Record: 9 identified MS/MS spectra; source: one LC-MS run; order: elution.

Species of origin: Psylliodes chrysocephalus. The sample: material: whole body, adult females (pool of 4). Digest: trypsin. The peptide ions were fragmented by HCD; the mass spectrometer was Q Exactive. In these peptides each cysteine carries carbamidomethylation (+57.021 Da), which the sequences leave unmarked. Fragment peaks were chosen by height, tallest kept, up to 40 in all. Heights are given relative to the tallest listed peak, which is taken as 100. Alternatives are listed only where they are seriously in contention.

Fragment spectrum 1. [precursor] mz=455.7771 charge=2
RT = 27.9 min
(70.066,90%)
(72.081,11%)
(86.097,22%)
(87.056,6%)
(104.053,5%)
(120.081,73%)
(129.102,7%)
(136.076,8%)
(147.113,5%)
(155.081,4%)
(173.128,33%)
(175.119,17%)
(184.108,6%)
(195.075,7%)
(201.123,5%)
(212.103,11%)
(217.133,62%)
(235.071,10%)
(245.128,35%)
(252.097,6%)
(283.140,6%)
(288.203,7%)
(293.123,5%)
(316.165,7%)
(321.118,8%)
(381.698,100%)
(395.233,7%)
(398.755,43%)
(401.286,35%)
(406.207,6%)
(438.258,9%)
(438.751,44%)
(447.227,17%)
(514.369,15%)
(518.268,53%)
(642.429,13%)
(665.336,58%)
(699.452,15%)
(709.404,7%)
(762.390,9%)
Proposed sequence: NPGQILLR (prob. 0.99)
Bond coverage: 7 of 7
Fragment assignments: 175.12 y1, 288.20 y2, 401.29 y3, 514.37 y4, 642.43 y5, 699.45 y6, 398.76 y7 2+, 212.10 b2, 195.08 b2-NH3, 252.10 b3-NH3, 87.06 a1, 184.11 a2, 283.14 internal-PGQ, 70.07 imm P, 86.10 imm L/I

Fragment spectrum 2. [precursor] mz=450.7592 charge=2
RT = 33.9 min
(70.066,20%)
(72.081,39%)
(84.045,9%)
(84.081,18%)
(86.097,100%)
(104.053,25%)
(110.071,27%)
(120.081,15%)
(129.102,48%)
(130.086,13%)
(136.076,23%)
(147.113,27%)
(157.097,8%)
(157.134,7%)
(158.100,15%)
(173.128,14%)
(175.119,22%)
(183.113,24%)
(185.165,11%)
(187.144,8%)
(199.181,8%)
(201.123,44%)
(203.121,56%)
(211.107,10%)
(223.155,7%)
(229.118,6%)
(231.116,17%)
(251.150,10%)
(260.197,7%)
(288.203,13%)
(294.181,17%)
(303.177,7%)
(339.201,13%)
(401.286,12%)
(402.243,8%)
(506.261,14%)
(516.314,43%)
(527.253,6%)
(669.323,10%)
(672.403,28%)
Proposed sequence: EVGVDIIR (prob. 0.99)
Bond coverage: 5 of 7
Fragment assignments: 175.12 y1, 288.20 y2, 401.29 y3, 516.31 y4, 672.40 y6, 229.12 b2, 211.11 b2-H2O, 201.12 a2, 72.08 imm V, 84.05 imm E-H2O, 86.10 imm L/I

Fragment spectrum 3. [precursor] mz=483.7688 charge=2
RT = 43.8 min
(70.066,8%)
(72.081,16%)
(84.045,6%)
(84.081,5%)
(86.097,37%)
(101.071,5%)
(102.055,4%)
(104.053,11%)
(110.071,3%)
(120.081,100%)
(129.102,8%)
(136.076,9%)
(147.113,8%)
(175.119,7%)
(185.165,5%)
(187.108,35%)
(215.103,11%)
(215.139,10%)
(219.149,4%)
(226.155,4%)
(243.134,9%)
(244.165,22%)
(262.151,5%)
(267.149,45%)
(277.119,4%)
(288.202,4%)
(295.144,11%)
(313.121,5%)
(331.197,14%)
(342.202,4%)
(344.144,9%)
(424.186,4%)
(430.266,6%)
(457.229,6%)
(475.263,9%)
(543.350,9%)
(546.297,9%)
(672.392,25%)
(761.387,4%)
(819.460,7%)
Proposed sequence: FFEIVSPK (prob. 0.99)
Bond coverage: 7 of 7
Fragment assignments: 147.11 y1, 244.17 y2, 331.20 y3, 430.27 y4, 543.35 y5, 672.39 y6, 819.46 y7, 295.14 b2, 424.19 b3, 129.10 y1-H2O, 226.16 y2-H2O, 267.15 a2, 187.11 internal-VS, 215.14 internal-EI-CO, 243.13 internal-EI, 277.12 internal-FE, 342.20 internal-EIV, 70.07 imm P, 72.08 imm V, 84.05 imm E-H2O, 84.08 imm K-NH3, 86.10 imm L/I, 102.06 imm E, 120.08 imm F

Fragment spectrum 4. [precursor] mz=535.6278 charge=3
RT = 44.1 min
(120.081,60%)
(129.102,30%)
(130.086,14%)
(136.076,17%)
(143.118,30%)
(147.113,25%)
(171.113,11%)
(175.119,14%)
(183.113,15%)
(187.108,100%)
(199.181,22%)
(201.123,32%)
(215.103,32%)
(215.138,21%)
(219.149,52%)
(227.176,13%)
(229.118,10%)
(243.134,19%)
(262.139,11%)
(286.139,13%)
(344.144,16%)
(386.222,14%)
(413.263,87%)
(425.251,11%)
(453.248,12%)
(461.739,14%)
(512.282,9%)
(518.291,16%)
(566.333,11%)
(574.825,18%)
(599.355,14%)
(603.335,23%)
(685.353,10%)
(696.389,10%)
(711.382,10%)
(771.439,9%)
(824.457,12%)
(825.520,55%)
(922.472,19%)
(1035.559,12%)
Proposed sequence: DVEIILSSHVHIDK (prob. 0.99)
Bond coverage: 8 of 13
Fragment assignments: 147.11 y1, 262.14 y2, 512.28 y4, 922.47 y8, 461.74 y8 2+, 1035.56 y9, 574.83 y10 2+, 215.10 b2, 344.14 b3, 129.10 y1-H2O, 130.09 y1-NH3, 187.11 a2

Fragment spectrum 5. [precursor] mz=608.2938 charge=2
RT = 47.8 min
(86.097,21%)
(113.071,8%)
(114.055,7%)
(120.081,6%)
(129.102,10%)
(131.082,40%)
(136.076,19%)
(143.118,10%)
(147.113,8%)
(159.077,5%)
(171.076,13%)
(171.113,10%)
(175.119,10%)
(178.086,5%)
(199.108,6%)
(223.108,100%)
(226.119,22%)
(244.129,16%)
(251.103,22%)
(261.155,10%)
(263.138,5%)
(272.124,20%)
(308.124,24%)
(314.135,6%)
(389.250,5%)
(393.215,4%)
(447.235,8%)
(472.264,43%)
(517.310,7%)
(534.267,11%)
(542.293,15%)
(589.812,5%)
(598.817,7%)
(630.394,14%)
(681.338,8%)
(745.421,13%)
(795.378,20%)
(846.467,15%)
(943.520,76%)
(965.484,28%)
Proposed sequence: SYGINFSWNK (prob. 0.99)
Bond coverage: 8 of 9
Fragment assignments: 147.11 y1, 261.16 y2, 447.24 y3, 534.27 y4, 681.34 y5, 795.38 y6, 965.48 y8, 251.10 b2, 308.12 b3, 129.10 y1-H2O, 244.13 y2-NH3, 223.11 a2, 143.12 internal-GI-CO, 171.11 internal-GI, 86.10 imm L/I, 120.08 imm F, 136.08 imm Y

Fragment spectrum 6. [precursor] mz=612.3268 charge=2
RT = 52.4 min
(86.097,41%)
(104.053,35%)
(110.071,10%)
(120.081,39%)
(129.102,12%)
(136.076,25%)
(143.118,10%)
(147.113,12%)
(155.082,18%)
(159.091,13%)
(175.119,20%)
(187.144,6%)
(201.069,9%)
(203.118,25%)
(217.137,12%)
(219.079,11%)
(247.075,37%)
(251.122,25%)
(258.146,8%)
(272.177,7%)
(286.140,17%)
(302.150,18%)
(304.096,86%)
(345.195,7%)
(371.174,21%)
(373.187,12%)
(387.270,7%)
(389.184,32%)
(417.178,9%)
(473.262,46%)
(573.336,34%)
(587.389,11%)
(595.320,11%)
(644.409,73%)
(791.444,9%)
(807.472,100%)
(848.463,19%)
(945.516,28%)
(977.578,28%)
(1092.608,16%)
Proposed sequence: MDGLYGSIVIR (prob. 0.99)
Bond coverage: 8 of 10
Fragment assignments: 175.12 y1, 387.27 y3, 587.39 y5, 644.41 y6, 807.47 y7, 977.58 y9, 1092.61 y10, 247.08 b2, 304.10 b3, 417.18 b4, 219.08 a2, 389.18 a4, 258.15 internal-GSI, 286.14 internal-DGL, 86.10 imm L/I, 104.05 imm M, 136.08 imm Y

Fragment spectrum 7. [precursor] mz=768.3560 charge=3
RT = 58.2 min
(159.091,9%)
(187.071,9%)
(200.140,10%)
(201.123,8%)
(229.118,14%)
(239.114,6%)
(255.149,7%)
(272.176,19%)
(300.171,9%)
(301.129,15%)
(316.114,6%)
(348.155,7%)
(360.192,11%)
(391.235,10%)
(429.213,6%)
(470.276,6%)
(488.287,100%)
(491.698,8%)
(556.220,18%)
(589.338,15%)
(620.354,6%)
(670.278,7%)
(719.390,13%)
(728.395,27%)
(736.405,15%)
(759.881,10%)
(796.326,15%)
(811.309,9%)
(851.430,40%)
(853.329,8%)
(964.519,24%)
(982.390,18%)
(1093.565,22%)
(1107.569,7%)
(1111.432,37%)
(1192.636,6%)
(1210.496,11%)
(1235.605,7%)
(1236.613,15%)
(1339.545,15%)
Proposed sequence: YHPDGPEGEEVEIDFTPPFK (prob. 0.99)
Bond coverage: 11 of 19
Fragment assignments: 391.24 y3, 488.29 y4, 589.34 y5, 736.41 y6, 851.43 y7, 964.52 y8, 1093.57 y9, 1192.64 y10, 301.13 b2, 796.33 b7, 982.39 b9, 491.70 b9 2+, 1111.43 b10, 556.22 b10 2+, 1210.50 b11, 1339.55 b12, 670.28 b12 2+, 470.28 y4-H2O, 360.19 y6-NH3 2+, 187.07 internal-EG, 201.12 internal-EV-CO, 229.12 internal-EV, 316.11 internal-EGE

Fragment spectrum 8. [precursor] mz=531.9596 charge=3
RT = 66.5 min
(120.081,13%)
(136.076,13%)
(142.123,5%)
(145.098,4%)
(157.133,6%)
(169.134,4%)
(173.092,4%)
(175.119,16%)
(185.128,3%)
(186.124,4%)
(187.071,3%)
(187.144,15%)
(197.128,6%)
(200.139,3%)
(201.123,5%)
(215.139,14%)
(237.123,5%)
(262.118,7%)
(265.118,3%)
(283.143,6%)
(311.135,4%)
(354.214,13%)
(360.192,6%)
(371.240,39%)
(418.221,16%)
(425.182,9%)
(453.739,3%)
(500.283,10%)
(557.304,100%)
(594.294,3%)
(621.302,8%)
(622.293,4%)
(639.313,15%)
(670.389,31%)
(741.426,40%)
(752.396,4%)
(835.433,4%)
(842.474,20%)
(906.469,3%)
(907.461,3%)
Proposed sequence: LTYFNITALGEPVR (prob. 0.99)
Bond coverage: 9 of 13
Fragment assignments: 175.12 y1, 371.24 y3, 186.12 y3 2+, 500.28 y4, 557.30 y5, 670.39 y6, 741.43 y7, 842.47 y8, 215.14 b2, 639.31 b5, 752.40 b6, 354.21 y3-NH3, 197.13 b2-H2O, 360.19 b3-H2O, 621.30 b5-H2O, 622.29 b5-NH3, 835.43 b7-H2O, 906.47 b8-H2O, 907.46 b8-NH3, 187.14 a2, 145.10 internal-TA-CO, 157.13 internal-AL-CO, 173.09 internal-TA, 185.13 internal-AL, 187.07 internal-GE, 237.12 internal-TY-CO, 262.12 internal-FN, 265.12 internal-TY, 425.18 internal-YFN, 120.08 imm F, 136.08 imm Y

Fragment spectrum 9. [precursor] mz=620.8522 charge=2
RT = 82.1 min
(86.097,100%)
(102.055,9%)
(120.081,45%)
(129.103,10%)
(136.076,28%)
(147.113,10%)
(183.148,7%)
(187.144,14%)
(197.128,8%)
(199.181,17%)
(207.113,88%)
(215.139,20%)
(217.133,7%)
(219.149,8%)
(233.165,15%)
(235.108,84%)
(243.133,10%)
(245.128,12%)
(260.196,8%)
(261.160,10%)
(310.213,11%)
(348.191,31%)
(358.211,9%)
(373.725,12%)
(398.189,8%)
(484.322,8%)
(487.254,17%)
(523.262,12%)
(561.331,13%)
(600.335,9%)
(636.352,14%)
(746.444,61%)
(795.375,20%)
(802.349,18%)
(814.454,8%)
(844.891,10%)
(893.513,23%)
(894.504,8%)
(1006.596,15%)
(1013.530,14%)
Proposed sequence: SFLFPFIELK (prob. 0.99)
Bond coverage: 5 of 9
Fragment assignments: 147.11 y1, 260.20 y2, 746.44 y6, 373.73 y6 2+, 893.51 y7, 1006.60 y8, 235.11 b2, 348.19 b3, 129.10 y1-H2O, 207.11 a2, 215.14 internal-IE-CO, 217.13 internal-FP-CO, 233.17 internal-FL-CO, 243.13 internal-IE, 245.13 internal-FP, 261.16 internal-FL, 358.21 internal-LFP, 487.25 internal-PFIE, 600.34 internal-PFIEL, 86.10 imm L/I, 102.06 imm E, 120.08 imm F